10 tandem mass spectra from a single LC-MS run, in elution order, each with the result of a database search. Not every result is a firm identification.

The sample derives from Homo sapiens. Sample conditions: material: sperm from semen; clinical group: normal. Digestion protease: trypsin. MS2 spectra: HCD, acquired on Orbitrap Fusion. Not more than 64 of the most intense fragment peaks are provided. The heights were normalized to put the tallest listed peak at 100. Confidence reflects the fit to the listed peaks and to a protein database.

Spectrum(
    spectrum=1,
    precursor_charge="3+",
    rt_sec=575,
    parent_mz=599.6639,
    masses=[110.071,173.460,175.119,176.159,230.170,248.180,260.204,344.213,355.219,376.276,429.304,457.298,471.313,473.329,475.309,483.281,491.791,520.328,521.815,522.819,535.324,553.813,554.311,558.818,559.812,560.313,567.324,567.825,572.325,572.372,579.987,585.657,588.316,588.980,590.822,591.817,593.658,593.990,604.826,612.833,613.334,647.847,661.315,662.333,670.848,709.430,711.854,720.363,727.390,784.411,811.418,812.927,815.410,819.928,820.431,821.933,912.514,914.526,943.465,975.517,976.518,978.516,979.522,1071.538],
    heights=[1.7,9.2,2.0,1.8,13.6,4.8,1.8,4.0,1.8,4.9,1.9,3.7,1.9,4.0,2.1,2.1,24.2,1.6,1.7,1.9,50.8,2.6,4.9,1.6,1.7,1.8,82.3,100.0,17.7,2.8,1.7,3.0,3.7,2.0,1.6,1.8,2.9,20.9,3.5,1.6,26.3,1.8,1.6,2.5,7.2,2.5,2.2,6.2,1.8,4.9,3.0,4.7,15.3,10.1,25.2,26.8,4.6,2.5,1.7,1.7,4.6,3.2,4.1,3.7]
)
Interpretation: [TMT6plex]-NLN[Deamidated]QDQQHGRK[TMT6plex]
Estimated probability: 99%
Fragment ions: 376.28 is y1 +K[TMT6plex], 491.79 is y6^2, 613.33 is y8^2 +QD, 670.85 is y9^2 +N[Deamidated], 727.39 is y10^2 +L, 344.21 is b1 +[TMT6plex]-N, 457.30 is b2 +L, 572.33 is b3 +N[Deamidated], 815.41 is b5 +QD, 943.47 is b6 +Q, 572.37 is y3-NH3, 709.43 is y4-NH3, 355.22 is y4-NH3^2, 483.28 is y6-NH3^2, 604.83 is y8-NH3^2, 662.33 is y9-NH3^2, 554.31 is b3-H2O, 429.30 is a2, 593.66 is precursor-H2O^3, 593.99 is precursor-NH3^3, 110.07 is imm. H, 230.17 is tag ion

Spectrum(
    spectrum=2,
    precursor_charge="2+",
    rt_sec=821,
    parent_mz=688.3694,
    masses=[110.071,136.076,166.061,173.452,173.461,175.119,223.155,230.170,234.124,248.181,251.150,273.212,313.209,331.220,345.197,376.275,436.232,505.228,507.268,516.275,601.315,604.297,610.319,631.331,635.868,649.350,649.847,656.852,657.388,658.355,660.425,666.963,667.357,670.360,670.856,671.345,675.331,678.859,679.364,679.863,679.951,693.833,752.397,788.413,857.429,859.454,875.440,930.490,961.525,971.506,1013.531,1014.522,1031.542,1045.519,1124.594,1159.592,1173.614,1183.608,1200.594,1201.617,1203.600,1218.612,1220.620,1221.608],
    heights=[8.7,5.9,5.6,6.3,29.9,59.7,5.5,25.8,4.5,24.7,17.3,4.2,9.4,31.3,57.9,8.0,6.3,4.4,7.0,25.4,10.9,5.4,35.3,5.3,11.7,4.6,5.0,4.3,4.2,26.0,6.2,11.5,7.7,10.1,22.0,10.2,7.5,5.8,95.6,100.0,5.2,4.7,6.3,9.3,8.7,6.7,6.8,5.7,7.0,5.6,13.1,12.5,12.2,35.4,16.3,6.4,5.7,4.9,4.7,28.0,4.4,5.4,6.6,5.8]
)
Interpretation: [TMT6plex]-N[Deamidated]C[Carbamidomethyl]VAIAADRR
Estimated probability: 99%
Fragment ions: 175.12 is y1 +R, 331.22 is y2 +R, 1031.54 is y9, 516.28 is y9^2, 345.20 is b1 +[TMT6plex]-N[Deamidated], 505.23 is b2 +C[Carbamidomethyl], 604.30 is b3 +V, 675.33 is b4 +A, 788.41 is b5 +I, 859.45 is b6 +A, 930.49 is b7 +A, 1045.52 is b8 +D, 1201.62 is b9 +R, 601.32 is b9^2, 313.21 is y2-H2O, 1013.53 is y9-H2O, 1014.52 is y9-NH3, 507.27 is y9-H2O^2, 1183.61 is b9-H2O, 679.36 is precursor-H2O^2, 230.17 is tag ion, 679.86 is precursor-H2O^2 isotope

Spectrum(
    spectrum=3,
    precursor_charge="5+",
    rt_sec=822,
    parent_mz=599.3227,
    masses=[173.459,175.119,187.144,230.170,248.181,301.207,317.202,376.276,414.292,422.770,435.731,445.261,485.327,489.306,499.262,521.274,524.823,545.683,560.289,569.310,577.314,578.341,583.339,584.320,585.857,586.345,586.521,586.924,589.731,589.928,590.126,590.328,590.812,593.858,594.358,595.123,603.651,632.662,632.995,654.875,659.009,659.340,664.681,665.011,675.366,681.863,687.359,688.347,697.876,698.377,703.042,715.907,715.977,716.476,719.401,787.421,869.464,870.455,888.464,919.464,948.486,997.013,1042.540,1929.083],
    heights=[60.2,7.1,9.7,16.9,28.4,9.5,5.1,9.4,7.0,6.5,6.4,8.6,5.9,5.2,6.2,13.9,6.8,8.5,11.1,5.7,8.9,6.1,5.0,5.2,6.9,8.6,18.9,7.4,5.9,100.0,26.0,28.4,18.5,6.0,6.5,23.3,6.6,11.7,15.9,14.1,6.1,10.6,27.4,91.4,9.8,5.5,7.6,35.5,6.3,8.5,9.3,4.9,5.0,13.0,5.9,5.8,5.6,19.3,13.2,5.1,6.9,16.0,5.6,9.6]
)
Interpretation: [TMT6plex]-SQN[Deamidated]QVTIPSQDQEHGHK[TMT6plex]ENK[TMT6plex]
Estimated probability: 60%
Could also be: [TMT6plex]-SQNQVTIPSQDQEHGHK[TMT6plex]EN[Deamidated]K[TMT6plex], probability 25%; anything else, probability 15%
Positional isomers that this scan does not fully resolve.
Fragment ions (best match): 376.28 is y1 +K[TMT6plex], 585.86 is y6^2, 664.68 is y13^3, 317.20 is b1 +[TMT6plex]-S, 445.26 is b2 +Q, 560.29 is b3 +N[Deamidated], 688.35 is b4 +Q, 787.42 is b5 +V, 888.46 is b6 +T, 870.46 is b6-H2O, 230.17 is tag ion

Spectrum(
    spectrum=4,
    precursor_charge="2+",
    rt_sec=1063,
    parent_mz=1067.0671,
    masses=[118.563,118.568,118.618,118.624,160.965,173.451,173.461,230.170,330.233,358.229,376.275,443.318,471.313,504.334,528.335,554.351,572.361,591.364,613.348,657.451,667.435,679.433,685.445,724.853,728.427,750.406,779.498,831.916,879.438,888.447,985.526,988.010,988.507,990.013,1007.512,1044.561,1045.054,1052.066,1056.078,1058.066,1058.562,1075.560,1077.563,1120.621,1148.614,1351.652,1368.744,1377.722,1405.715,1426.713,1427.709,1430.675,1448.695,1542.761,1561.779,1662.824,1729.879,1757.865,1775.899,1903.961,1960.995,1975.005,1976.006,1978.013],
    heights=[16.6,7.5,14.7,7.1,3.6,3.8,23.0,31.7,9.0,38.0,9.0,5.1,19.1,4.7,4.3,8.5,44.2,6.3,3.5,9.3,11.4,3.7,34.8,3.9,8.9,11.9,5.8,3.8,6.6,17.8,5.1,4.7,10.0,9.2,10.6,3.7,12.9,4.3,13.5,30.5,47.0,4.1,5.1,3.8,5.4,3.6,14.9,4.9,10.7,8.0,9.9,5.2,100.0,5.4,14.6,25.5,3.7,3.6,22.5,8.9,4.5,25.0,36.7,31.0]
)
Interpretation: [TMT6plex]-QITIPSQEQEHSQK[TMT6plex] with a sodium ion in place of a proton (+21.982 Da) (unlocalised)
Estimated probability: 90%
Fragment ions: 376.28 is y1 +K[TMT6plex], 504.33 is y2 +Q, 591.36 is y3 +S, 728.43 is y4 +H, 985.53 is y6 +QE, 1351.65 is y9 +SQE[Cation:Na], 1448.70 is y10 +P, 724.85 is y10^2, 1561.78 is y11 +I, 1662.82 is y12 +T, 831.92 is y12^2, 1775.90 is y13 +I, 358.23 is b1 +[TMT6plex]-Q, 471.31 is b2 +I, 572.36 is b3 +T, 685.45 is b4 +I, 1148.61 is b8, 1405.72 is b10 +QE, 1542.76 is b11 +H, 1757.87 is b13 +SQ, 879.44 is b13^2, 1430.68 is y10-H2O, 554.35 is b3-H2O, 667.44 is b4-H2O, 330.23 is a1, 443.32 is a2, 657.45 is a4, 1120.62 is a8, 1377.72 is a10, 1729.88 is a13, 1058.07 is precursor-H2O^2, 1058.56 is precursor-NH3^2, 230.17 is tag ion

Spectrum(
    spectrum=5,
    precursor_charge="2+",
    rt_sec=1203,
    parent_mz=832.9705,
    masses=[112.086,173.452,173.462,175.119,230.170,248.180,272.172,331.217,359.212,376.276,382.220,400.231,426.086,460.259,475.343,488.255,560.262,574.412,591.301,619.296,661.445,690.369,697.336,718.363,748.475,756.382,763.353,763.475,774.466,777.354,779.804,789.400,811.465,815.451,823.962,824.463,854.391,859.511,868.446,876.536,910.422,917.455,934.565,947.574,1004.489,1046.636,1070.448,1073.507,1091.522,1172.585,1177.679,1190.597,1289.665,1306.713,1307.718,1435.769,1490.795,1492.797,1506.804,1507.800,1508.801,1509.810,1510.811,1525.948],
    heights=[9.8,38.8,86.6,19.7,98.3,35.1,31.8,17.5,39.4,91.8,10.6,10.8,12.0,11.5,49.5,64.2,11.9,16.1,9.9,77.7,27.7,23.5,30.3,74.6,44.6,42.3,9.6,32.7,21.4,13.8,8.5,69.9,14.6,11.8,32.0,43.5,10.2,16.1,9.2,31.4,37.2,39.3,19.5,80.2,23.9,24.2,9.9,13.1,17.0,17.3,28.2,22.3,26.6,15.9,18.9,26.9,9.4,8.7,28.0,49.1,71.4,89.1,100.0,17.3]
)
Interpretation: [TMT6plex]-EEMVAQSSVVK[TMT6plex]
Estimated probability: 99%
Fragment ions: 376.28 is y1 +K[TMT6plex], 475.34 is y2 +V, 574.41 is y3 +V, 661.45 is y4 +S, 748.48 is y5 +S, 876.54 is y6 +Q, 947.57 is y7 +A, 1046.64 is y8 +V, 1177.68 is y9 +M, 1306.71 is y10 +E, 359.21 is b1 +[TMT6plex]-E, 488.26 is b2 +E, 619.30 is b3 +M, 718.36 is b4 +V, 789.40 is b5 +A, 917.46 is b6 +Q, 1004.49 is b7 +S, 1091.52 is b8 +S, 1190.60 is b9 +V, 1289.67 is b10 +V, 859.51 is y6-NH3, 1073.51 is b8-H2O, 1172.59 is b9-H2O, 331.22 is a1, 460.26 is a2, 591.30 is a3, 690.37 is a4, 823.96 is precursor-H2O^2, 824.46 is precursor-NH3^2, 230.17 is tag ion, 1307.72 is y10 isotope

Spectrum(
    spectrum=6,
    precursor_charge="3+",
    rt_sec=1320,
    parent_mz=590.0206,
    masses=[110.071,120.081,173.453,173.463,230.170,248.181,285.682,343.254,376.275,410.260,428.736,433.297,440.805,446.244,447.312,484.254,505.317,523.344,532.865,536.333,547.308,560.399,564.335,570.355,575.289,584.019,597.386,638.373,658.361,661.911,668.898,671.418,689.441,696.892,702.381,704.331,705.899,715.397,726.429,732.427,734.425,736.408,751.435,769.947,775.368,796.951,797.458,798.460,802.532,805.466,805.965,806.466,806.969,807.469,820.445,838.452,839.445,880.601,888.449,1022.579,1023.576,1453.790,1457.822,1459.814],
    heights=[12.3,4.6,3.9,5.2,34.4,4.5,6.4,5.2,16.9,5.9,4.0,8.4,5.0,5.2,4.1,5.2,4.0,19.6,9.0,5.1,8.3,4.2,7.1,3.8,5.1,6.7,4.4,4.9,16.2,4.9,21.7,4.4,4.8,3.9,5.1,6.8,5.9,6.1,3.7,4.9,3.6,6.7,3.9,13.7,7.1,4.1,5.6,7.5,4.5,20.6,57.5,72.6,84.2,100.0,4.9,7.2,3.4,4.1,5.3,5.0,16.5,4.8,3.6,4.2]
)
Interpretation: [TMT6plex]-SEEEALFK[TMT6plex]K[TMT6plex]
Estimated probability: 90%
Fragment ions: 376.28 is y1 +K[TMT6plex], 880.60 is y3 +FK[TMT6plex], 440.81 is y3^2, 532.87 is y5^2 +AL, 597.39 is y6^2 +E, 661.91 is y7^2 +E, 726.43 is y8^2 +E, 446.24 is b2 +[TMT6plex]-SE, 575.29 is b3 +E, 704.33 is b4 +E, 775.37 is b5 +A, 888.45 is b6 +L, 696.89 is b8^2 +FK[TMT6plex], 584.02 is precursor-H2O^3, 120.08 is imm. F, 230.17 is tag ion

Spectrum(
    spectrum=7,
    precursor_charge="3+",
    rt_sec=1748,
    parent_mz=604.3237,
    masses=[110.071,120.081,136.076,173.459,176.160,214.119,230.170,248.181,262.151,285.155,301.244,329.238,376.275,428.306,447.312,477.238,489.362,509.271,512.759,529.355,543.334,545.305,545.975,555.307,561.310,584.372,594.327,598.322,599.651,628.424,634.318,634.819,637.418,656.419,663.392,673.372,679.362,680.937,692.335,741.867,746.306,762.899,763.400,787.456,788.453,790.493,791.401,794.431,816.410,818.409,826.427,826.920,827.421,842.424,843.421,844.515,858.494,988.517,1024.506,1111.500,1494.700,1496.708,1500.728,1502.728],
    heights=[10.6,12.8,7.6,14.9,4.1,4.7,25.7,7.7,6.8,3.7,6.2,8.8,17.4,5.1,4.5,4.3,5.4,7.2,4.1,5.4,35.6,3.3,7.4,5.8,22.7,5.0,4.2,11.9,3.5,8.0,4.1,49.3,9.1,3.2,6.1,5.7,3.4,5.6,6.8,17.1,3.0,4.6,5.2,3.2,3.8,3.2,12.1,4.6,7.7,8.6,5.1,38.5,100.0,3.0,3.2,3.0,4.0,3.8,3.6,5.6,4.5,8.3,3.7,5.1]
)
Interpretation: unassigned

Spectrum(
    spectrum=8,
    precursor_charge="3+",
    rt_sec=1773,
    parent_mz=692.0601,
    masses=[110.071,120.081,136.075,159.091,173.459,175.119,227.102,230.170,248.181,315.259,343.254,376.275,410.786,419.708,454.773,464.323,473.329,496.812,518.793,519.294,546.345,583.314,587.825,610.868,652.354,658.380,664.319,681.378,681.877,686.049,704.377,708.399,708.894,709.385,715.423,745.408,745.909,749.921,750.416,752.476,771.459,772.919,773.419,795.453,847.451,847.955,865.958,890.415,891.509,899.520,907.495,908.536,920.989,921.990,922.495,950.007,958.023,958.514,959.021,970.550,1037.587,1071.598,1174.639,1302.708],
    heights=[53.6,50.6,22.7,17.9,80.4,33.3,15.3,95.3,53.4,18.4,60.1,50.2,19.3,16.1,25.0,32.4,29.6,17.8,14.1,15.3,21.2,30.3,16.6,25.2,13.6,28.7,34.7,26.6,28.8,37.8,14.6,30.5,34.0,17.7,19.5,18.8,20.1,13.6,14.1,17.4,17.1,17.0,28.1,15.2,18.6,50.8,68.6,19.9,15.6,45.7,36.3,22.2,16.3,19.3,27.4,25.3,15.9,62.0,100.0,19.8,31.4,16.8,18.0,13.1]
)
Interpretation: unassigned

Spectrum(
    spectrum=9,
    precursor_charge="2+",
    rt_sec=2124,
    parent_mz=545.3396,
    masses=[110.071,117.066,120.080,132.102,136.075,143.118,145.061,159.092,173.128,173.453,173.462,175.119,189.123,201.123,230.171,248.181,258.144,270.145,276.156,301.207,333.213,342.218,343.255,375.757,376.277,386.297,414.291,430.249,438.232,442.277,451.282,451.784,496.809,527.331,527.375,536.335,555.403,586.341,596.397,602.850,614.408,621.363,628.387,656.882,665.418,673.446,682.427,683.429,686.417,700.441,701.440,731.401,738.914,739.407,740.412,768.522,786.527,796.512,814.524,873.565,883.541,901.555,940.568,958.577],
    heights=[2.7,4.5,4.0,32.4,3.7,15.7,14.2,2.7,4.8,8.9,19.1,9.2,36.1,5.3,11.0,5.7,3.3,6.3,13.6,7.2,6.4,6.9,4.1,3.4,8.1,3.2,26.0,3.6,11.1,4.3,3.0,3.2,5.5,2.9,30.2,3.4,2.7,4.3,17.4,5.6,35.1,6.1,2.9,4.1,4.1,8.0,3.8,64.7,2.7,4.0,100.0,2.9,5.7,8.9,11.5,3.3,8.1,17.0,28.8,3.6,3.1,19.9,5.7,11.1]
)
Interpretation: [TMT6plex]-ALLSSLSGL
Estimated probability: 99%
Fragment ions: 132.10 is y1 +L, 189.12 is y2 +G, 276.16 is y3 +S, 301.21 is b1 +[TMT6plex]-A, 414.29 is b2 +L, 527.38 is b3 +L, 614.41 is b4 +S, 701.44 is b5 +S, 814.52 is b6 +L, 901.56 is b7 +S, 958.58 is b8 +G, 258.14 is y3-H2O, 596.40 is b4-H2O, 683.43 is b5-H2O, 796.51 is b6-H2O, 883.54 is b7-H2O, 940.57 is b8-H2O, 386.30 is a2, 673.45 is a5, 786.53 is a6, 873.57 is a7, 536.34 is precursor-H2O^2, 117.07 is internal SG-CO, 145.06 is internal SG, 173.13 is internal LS-CO, 201.12 is internal LS, 230.17 is tag ion

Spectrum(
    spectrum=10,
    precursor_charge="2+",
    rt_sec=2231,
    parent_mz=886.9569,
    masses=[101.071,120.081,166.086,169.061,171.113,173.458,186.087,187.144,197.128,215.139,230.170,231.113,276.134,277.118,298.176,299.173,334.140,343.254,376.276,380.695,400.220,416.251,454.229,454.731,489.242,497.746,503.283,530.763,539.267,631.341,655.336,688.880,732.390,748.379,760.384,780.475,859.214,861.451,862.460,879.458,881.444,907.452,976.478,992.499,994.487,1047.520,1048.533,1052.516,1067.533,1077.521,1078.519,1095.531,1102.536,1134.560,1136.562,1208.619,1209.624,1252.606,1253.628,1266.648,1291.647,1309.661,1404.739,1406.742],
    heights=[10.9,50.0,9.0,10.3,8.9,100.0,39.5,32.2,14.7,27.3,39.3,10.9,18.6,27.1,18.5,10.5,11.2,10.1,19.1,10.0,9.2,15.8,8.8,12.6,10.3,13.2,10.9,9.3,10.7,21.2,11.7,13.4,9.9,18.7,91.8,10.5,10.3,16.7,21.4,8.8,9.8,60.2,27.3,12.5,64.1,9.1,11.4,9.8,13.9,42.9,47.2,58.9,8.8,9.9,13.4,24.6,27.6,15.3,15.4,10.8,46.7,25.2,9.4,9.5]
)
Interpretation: [TMT6plex]-WSQEFSTLTLGQF
Estimated probability: 99%
Fragment ions: 166.09 is y1 +F, 416.25 is b1 +[TMT6plex]-W, 503.28 is b2 +S, 631.34 is b3 +Q, 760.38 is b4 +E, 907.45 is b5 +F, 994.49 is b6 +S, 1095.53 is b7 +T, 1208.62 is b8 +L, 1309.66 is b9 +T, 276.13 is y2-H2O, 277.12 is y2-NH3, 334.14 is y3-NH3, 976.48 is b6-H2O, 1077.52 is b7-H2O, 1291.65 is b9-H2O, 1404.74 is b10-H2O, 732.39 is a4, 879.46 is a5, 1067.53 is a7, 171.11 is internal LG, 186.09 is internal GQ, 187.14 is internal TL-CO, 197.13 is internal TL-H2O, 215.14 is internal TL, 299.17 is internal LGQ, 400.22 is internal TLGQ, 101.07 is imm. Q, 120.08 is imm. F, 230.17 is tag ion, 1078.52 is b7-H2O isotope, 1209.62 is b8 isotope